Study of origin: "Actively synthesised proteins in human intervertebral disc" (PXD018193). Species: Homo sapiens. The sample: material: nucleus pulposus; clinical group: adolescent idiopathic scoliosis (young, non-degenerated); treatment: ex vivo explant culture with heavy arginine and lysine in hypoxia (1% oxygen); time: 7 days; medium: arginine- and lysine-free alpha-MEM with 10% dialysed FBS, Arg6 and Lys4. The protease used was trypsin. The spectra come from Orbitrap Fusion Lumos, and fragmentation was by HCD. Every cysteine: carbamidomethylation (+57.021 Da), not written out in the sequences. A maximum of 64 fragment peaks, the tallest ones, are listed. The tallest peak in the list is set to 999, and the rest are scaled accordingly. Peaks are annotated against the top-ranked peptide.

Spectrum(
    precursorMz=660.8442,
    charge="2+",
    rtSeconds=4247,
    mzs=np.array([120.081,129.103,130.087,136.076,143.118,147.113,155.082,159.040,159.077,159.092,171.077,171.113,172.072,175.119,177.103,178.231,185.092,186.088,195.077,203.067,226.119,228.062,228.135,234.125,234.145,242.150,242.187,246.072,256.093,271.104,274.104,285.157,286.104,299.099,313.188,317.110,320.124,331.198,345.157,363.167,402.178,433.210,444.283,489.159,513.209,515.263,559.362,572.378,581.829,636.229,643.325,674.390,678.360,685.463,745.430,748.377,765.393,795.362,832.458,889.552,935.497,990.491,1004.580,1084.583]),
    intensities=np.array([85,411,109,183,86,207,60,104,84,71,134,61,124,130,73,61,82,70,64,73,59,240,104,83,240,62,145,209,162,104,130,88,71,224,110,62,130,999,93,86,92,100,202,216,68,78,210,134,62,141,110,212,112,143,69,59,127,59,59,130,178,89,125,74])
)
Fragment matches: 147.113 = y1 +K, 234.145 = y2 +S, 331.198 = y3 +P, 444.283 = y4 +I, 572.378 = y5 +K, 685.463 = y6 +L, 889.552 = y8 +GF, 1004.580 = y9 +D, 581.829 = y11++ +SA, 159.040 = b1 +[+43.0058]-D, 246.072 = b2 +S, 317.110 = b3 +A, 489.159 = b5 +DG, 636.229 = b6 +F, 990.491 = b9 +LKI, 129.103 = y1-H2O, 130.087 = y1-NH3, 313.188 = y3-H2O, 228.062 = b2-H2O, 299.099 = b3-H2O, 159.077 = internal-SA, 185.092 = internal-PS, 242.187 = internal-LK, 256.093 = internal-SAD-H2O, 274.104 = internal-SAD, 320.124 = internal-DGF, 433.210 = internal-DGFL, 120.081 = imm(F)
Best hit: [+43.0058]-DSADGFLKIPSK, probability 90%
Modified residues: carbamylation on the N-terminus; Monoisotopic mass: 1319.6721 Da; Precursor mass error: +1.3 ppm; Intensity explained: 60%; Bonds covered: 11 of 11; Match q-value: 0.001; From protein: Serotransferrin (TF, Q29443); Protein positions: 320-331; Order not fixed by the main ion series: none